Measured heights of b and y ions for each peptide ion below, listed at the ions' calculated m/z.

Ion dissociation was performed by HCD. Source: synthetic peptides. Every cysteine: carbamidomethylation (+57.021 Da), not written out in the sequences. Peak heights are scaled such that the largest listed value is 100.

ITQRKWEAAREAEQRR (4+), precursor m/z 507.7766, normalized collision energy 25
175.119 1 y1
215.139 1 b2
230.143 3 y3++
330.183 1 y5++
362.864 1 y9+++
407.240 1 b6++
467.904 1 y11+++
472.755 1 y7++
507.280 6 b8++
508.273 100 y8++
543.792 1 y9++
588.321 1 y4
605.322 1 y14+++
608.313 1 y10++
618.662 1 b15+++
639.005 2 y15+++
685.370 1 b11++
785.410 2 b13++
942.516 1 b7

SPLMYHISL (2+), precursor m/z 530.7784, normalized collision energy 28
110.071 2 imm(H)
132.102 100 y1
185.092 25 b2
219.134 22 y2
298.176 19 b3
332.218 3 y3
365.173 11 b6++
421.715 15 b7++
429.217 5 b4
438.736 3 y7++
469.277 9 y4
487.262 46 y8++
592.280 3 b5
632.340 14 y5
729.339 16 b6
763.381 26 y6
842.423 10 b7
876.465 25 y7

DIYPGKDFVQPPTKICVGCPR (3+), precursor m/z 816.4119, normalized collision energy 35
175.119 16 y1
229.118 44 b2
272.172 8 y2
374.665 1 y6++
392.182 5 b3
395.193 1 b7++
432.202 4 y3
489.224 19 y4
489.234 19 b4
495.255 9 y8++
545.778 3 y9++
588.292 12 y5
594.305 19 y10++
642.831 100 y11++
706.860 2 y12++
748.323 34 y6
756.395 6 y13++
789.378 3 b7
829.929 6 y14++
861.407 24 y7
887.442 9 y15++
936.446 7 b8
951.490 2 y16++
980.001 7 y17++
980.006 7 b17++
989.502 6 y8
1028.527 17 y18++
1035.515 2 b9
1090.550 6 y9
1110.059 2 y19++
1187.602 17 y10
1284.655 41 y11
1412.714 4 y12

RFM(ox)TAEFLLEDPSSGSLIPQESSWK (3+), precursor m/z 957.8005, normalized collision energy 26
147.113 5 y1
431.209 6 y7++
506.750 4 b8++
507.256 5 y4
552.260 3 b4
563.292 4 b9++
733.853 3 b12++
751.878 11 y14++
861.410 100 y7
892.912 6 b16++
899.408 13 b7
930.455 5 y17++
949.454 11 b17++
974.494 20 y8
1012.492 21 b8
1087.578 5 y9
1125.576 12 b9
1174.610 6 y10
1231.632 9 y11
1254.619 16 b10
1318.664 5 y12
1369.646 30 b11
1405.696 3 y13
1502.749 7 y14
1617.776 3 y15

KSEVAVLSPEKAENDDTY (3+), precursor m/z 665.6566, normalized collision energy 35
182.081 100 y1
216.134 5 b2
258.145 2 b5++
283.129 30 y2
345.177 4 b3
444.245 8 b4
515.282 20 b5
614.351 41 b6
684.872 3 b13++
727.435 20 b7
799.407 5 b15++
814.467 12 b8
856.921 8 b16++
1040.562 3 b10

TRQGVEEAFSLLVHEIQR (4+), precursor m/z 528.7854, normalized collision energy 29
175.119 9 y1
258.156 13 b2
271.656 4 b5++
336.177 8 b6++
341.685 13 y5++
386.215 6 b3
391.219 11 y6++
400.698 10 b7++
414.572 9 y10+++
436.217 13 b8++
443.236 28 b4
447.761 25 y7++
504.303 30 y8++
523.279 6 b14+++
542.305 51 b5
545.304 11 y4
547.819 100 y9++
621.354 84 y10++
656.872 56 y11++
671.347 34 b6
682.363 48 y5
721.394 36 y12++
781.432 28 y6
785.915 12 y13++
800.390 25 b7
871.427 28 b8
894.516 15 y7
1094.632 5 y9

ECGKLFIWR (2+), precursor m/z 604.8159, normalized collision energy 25
175.119 20 y1
290.081 31 b2
347.102 6 b3
361.198 34 y2
431.769 4 y6++
460.279 19 y7++
474.282 35 y3
475.197 8 b4
540.295 77 y8++
588.281 18 b5
621.351 82 y4
734.435 100 y5
735.349 8 b6
848.433 7 b7
862.530 11 y6
919.551 74 y7
1034.513 6 b8

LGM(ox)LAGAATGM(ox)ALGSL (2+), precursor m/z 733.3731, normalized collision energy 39
132.102 69 y1
171.113 32 b2
219.134 58 y2
276.155 14 y3
318.148 100 b3
431.232 12 b4
502.269 15 b5
559.291 10 b6
630.328 20 b7
701.365 13 b8
802.413 4 b9
859.434 17 b10
1006.470 6 b11
1077.507 7 b12

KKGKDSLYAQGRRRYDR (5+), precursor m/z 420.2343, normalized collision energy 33
129.102 95 b2++
175.119 100 y1
221.660 2 b4++
257.197 2 b2
279.174 5 b5++
290.146 3 y2
305.159 7 y4++
307.842 1 y6+++
314.219 14 b3
322.690 1 b6++
326.850 2 y7+++
369.536 1 y8+++
383.209 2 y5++
393.215 13 y9+++
447.569 66 y10+++
453.209 2 y3
485.264 23 y11+++
489.771 3 y7++
514.275 28 y12+++
552.617 17 y13+++
589.318 8 y9++
595.315 19 y14+++
609.310 12 y4
614.322 12 y15+++
670.850 1 y10++

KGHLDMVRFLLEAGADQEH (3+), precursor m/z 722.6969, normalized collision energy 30
156.077 100 y1
186.124 2 b2
285.119 9 y2
323.183 8 b3
413.178 6 y3
436.267 6 b4
469.255 4 b8++
528.205 3 y4
542.790 2 b9++
551.294 6 b5
599.242 1 y5
599.332 7 b10++
655.874 9 b11++
656.263 7 y6
682.334 1 b6
720.395 14 b12++
727.301 8 y7
742.878 4 y13++
755.914 9 b13++
784.424 5 b14++
808.398 10 y14++
819.943 7 b15++
856.343 5 y8
865.912 16 y15++
877.456 24 b16++
922.454 19 y16++
941.486 13 b17++
969.427 5 y9
990.983 2 y17++
1006.007 30 b18++
1019.494 11 y18++

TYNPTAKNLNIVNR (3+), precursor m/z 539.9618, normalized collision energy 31
175.119 5 y1
194.619 1 y3++
251.161 1 y4++
265.118 32 b2
289.162 9 y2
308.182 1 y5++
379.161 7 b3
388.230 22 y3
476.214 1 b4
485.793 6 y8++
501.314 12 y4
521.312 10 y9++
559.285 1 b10++
571.836 17 y10++
615.357 18 y5
620.362 100 y11++
648.299 1 b6
677.383 54 y12++
722.383 1 b13++
728.441 9 y6
758.915 2 y13++
776.394 1 b7
842.484 22 y7
890.437 1 b8
970.579 9 y8
1003.521 1 b9
1041.616 8 y9
1117.564 1 b10
1142.664 3 y10
1239.717 1 y11